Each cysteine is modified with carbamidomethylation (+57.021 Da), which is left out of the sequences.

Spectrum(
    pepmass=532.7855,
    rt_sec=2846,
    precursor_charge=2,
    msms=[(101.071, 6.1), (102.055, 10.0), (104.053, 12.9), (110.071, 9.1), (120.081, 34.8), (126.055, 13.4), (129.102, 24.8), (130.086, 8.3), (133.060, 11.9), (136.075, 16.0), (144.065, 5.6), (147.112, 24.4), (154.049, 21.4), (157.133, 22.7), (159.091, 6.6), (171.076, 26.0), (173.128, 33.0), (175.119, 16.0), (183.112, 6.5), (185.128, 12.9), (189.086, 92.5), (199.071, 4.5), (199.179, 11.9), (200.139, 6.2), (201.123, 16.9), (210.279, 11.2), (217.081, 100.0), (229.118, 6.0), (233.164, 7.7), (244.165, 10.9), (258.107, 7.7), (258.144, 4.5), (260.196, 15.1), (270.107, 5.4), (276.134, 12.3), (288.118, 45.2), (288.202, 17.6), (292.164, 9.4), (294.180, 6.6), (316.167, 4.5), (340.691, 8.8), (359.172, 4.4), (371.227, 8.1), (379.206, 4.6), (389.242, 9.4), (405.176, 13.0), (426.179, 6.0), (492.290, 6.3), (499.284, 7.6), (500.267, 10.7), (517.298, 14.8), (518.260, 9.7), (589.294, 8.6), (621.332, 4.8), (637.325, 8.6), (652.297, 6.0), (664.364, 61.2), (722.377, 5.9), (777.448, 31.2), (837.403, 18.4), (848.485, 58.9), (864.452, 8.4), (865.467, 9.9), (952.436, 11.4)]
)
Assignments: 101.071 (immonium Q) | 102.055 (immonium E) | 120.081 (immonium F) | 129.102 (y1-H2O) | 130.086 (y1-NH3) | 147.112 (y1) | 157.133 (AL-CO internal) | 185.128 (AL internal) | 189.086 (a2) | 199.071 (b2-H2O) | 217.081 (b2) | 258.107 (QE internal) | 260.196 (y2) | 270.107 (b3-H2O) | 276.134 (FQ internal) | 288.118 (b3) | 371.227 (y3-H2O) | 389.242 (y3) | 405.176 (FQE internal) | 499.284 (y4-H2O) | 500.267 (y4-NH3) | 517.298 (y4) | 518.260 (LFQE internal) | 664.364 (y5) | 777.448 (y6) | 848.485 (y7)
Proposed sequence: SEALFQELK (almost certain)
Modifications: none | Calculated mass: 1063.5550 Da | Mass error: +1.4 ppm | Intensity explained: 62% | Bond coverage: 7 of 8 | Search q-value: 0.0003 | Stretches of unproven order: S1-E2
Looks chimeric with: LDDTELFGR, charge 2, m/z 533.26; its peaks: 175.119 (y1) | 229.118 (b2) | 379.206 (y3) | 492.290 (y4) | 621.332 (y5) | 722.377 (y6) | 837.403 (y7) | 952.436 (y8)

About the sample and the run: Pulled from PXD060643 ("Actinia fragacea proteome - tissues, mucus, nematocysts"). The biological source of the sample is Actinia fragacea. Conditions of this sample: material: nematocysts; extract: SDT buffer protein extract, trypsin digest. The peptides come from proteins digested with trypsin. These spectra were measured on Q Exactive HF.